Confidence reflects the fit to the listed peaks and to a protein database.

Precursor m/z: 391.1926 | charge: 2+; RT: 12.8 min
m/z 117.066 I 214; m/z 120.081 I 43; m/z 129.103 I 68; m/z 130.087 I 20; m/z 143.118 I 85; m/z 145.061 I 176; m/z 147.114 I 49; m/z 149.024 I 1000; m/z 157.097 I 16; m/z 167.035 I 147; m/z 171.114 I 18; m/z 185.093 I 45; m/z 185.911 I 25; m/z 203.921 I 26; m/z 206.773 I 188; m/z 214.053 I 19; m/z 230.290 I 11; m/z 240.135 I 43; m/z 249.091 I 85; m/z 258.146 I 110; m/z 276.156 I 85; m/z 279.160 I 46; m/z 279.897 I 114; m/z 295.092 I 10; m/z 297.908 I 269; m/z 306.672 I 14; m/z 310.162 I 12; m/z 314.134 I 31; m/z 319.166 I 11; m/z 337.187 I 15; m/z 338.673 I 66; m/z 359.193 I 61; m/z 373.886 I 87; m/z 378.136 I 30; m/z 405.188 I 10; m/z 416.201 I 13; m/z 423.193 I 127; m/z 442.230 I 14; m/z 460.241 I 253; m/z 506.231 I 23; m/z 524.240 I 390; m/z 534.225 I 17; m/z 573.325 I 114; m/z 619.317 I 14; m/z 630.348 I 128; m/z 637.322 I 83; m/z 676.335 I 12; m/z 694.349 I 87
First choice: SGLTM(ox)EK
P(correct): 99%
Chemical formula: C31H56N8O13S; Calculated mass: 780.3688 Da; Share of listed intensity explained: 49%; Bond coverage: 6 of 6; From protein: DNA-directed RNA polymerase subunit Rpo1C (rpo1C, Q8U0M5); Position in protein: 173-179; Protein's organism: Pyrococcus furiosus; Measured neutral mass: 780.371 Da
Marked peaks: 524.240 -> y4; 460.241 -> y4-CH4SO; 117.066 -> a2; 145.061 -> b2; 630.348 -> y6-CH4SO; 423.193 -> y3; 573.325 -> y5-CH4SO; 258.146 -> b3; 694.349 -> y6; 276.156 -> y2; 637.322 -> y5; 129.103 -> y1-H2O; 338.673 -> y6-H2O(2+); 359.193 -> b4; 147.114 -> y1; 240.135 -> b3-H2O; 378.136 -> TM(ox)E internal; 506.231 -> b5; 130.087 -> y1-NH3; 619.317 -> y5-H2O; 442.230 -> b5-CH4SO; 676.335 -> y6-H2O; 310.162 -> y5-H2O(2+); 319.166 -> y5(2+); 405.188 -> y3-H2O

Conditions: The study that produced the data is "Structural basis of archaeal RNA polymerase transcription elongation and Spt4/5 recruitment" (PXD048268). The sample originates from Pyrococcus furiosus. Structure-function study of archaeal RNA polymerase and Spt4/5 in Pyrococcus furiosus. Affinity purification-mass spectrometry compared His-tagged RNA polymerase (rpoD-tagged strain) pulldowns with a His-tag-only control strain to identify interacting proteins, four replicates each. Recorded for this sample: material: His-tag affinity eluate from cell lysate; genotype: His-tagged rpoD (RNA polymerase subunit D); treatment: pulldown bait: His-tagged RNA polymerase; time: 12 hours growth; medium: half-strength SME with yeast extract, peptone, pyruvate; setting: 95 °C, anaerobic. Digestion enzyme: trypsin. Which instrument? Q Exactive HF.